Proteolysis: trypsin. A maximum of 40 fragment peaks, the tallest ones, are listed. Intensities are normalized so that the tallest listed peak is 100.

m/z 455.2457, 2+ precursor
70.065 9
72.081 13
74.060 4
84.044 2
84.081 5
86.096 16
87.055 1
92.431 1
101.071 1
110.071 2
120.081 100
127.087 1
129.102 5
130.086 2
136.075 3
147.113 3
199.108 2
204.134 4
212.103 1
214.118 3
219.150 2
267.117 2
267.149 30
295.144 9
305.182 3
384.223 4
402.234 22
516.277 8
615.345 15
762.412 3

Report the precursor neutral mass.
Subtract 1.00728 from the m/z and multiply the result by 2: 908.477 Da.

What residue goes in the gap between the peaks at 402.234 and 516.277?
Between the peaks lies a gap of 114.043, matching asparagine (N), for which the residue mass is 114.043.

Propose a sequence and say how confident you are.
FFVNPTGK (prob. 99%)

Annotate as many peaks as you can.
P immonium 70.065
V immonium 72.081
T immonium 74.060
K-NH3 immonium 84.081
N immonium 87.055
F immonium 120.081
y(1)-H2O 129.102
y(1)-NH3 130.086
y(1) 147.113
internal-PT 199.108
y(2) 204.134
internal-NP 212.103
internal-VN 214.118
a(2) 267.149
b(2) 295.144
y(3) 305.182
y(4)-H2O 384.223
y(4) 402.234
y(5) 516.277
y(6) 615.345
y(7) 762.412